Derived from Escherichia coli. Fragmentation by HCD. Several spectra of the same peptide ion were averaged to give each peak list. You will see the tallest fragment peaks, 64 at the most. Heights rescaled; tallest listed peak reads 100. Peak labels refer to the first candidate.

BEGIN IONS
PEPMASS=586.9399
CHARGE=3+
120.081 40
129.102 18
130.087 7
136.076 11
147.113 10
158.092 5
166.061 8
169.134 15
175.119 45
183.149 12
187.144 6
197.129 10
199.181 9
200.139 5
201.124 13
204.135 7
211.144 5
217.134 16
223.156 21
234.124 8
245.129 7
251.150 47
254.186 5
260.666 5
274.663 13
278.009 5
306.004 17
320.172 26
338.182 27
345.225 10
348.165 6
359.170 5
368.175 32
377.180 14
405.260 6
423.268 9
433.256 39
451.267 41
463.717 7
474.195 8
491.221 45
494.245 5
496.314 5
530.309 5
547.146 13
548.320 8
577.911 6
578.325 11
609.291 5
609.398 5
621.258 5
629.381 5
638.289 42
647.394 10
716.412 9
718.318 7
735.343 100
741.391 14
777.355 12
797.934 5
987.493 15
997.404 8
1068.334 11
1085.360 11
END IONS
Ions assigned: 735.343 y6 | 251.150 b2 | 491.221 y4 | 175.119 y1 | 638.289 y5 | 451.267 b4 | 120.081 immonium F | 433.256 b4-H2O | 368.175 y6++ | 338.182 b3 | 320.172 b3-H2O | 223.156 a2 | 217.134 b4-H2O++ | 169.134 internal PV-CO | 377.180 y3 | 201.124 internal SI | 274.663 b5++ | 183.149 internal IP-CO | 197.129 internal PV | 647.394 b6 | 423.268 a4 | 548.320 b5 | 474.195 y4-NH3 | 718.318 y6-NH3 | 245.129 internal PF | 629.381 b6-H2O | 158.092 y1-NH3 | 211.144 internal IP | 359.170 y3-H2O | 530.309 b5-H2O | 621.258 y5-NH3
Candidate sequences: {"LHSIPVCNC[+57.0215]PFNSDR": 0.99}
Molecular formula: C74H115N23O23S2; Share of listed intensity explained: 70%; Order not fixed by the main ion series: L1-H2, C7-C9, S13-D14